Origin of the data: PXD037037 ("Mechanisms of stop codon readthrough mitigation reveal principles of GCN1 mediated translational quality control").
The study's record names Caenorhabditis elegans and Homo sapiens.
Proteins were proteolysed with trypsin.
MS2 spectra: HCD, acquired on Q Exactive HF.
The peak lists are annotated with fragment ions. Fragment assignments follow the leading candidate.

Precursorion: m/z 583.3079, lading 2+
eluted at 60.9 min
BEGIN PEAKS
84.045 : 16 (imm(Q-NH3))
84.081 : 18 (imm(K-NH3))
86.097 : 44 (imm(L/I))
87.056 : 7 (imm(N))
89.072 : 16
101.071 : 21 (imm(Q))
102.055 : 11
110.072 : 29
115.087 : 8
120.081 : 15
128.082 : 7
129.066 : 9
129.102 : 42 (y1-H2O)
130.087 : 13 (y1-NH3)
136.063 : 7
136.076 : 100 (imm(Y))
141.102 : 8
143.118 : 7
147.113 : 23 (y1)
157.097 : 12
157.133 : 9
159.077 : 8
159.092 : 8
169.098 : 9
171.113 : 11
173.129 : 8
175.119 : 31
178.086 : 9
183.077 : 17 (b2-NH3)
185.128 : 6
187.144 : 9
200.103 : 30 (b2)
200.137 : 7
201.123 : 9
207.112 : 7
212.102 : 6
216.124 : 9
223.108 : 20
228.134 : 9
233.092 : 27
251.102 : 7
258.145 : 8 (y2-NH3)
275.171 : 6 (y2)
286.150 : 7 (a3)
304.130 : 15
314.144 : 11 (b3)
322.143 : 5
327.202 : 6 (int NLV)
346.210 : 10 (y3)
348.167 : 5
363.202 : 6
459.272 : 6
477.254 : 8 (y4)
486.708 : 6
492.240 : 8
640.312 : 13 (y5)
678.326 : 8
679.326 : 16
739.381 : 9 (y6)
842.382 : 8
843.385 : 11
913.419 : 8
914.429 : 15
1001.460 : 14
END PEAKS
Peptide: AQNLVYMAQK (99%)
Modifications: none | Chemical formula: C51H84N14O15S | Theoretical neutral mass: 1164.5961 Da | Precursor error: +4.4 ppm | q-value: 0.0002 | Source protein: Peptidase_M13_N domain-containing protein (nep-17, O45569) | Position in protein: 909-918 | Protein's organism: Caenorhabditis elegans